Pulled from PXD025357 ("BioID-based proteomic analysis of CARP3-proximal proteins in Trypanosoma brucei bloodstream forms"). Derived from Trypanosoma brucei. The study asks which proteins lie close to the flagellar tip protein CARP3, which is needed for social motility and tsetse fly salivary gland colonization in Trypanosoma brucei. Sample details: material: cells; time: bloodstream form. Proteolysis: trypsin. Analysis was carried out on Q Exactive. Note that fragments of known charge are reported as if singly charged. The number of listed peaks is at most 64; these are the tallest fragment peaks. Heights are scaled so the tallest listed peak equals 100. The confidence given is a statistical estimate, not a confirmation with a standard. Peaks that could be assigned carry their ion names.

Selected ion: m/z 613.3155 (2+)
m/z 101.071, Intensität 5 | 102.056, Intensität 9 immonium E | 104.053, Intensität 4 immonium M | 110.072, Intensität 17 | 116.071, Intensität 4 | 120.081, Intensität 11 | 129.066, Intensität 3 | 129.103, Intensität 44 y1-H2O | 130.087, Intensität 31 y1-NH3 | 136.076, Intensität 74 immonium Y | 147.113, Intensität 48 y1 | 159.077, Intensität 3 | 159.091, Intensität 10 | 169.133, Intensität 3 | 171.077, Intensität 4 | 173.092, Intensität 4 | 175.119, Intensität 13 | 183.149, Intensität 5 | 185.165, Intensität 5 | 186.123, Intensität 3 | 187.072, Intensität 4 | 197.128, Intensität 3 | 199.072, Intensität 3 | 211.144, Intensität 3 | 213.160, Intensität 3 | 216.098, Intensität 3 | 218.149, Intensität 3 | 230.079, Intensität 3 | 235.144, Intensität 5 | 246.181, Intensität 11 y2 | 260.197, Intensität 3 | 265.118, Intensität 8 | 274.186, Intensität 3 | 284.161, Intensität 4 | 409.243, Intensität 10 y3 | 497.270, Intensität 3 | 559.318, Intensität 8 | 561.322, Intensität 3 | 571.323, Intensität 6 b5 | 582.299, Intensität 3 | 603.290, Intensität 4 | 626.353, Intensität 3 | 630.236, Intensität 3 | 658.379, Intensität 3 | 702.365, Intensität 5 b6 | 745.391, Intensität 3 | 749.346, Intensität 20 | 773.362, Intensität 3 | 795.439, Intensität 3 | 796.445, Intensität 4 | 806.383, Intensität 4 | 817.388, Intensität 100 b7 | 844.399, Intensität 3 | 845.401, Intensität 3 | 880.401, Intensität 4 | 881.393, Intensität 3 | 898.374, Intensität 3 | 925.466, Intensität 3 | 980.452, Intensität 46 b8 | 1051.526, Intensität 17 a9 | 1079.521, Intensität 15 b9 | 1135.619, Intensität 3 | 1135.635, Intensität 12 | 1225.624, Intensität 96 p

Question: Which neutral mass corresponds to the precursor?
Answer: By the relation M = (m/z − 1.00728) × 2, M is 1224.616 Da.

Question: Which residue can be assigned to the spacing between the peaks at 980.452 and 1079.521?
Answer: Spacing 99.069 -> valine (V), residue mass 99.068.

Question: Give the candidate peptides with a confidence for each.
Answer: {"TRAELMDYVK": "95%"}

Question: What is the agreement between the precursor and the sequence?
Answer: We calculate m/z 613.3159, so the error is -0.7 ppm.

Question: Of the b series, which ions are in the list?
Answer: b5, b6, b7, b8 and b9.

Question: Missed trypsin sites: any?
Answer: The sequence shows 1: after R2.

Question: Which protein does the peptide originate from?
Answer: Malic enzyme (Tb11.02.3120, Q385M4), residues 539 to 548.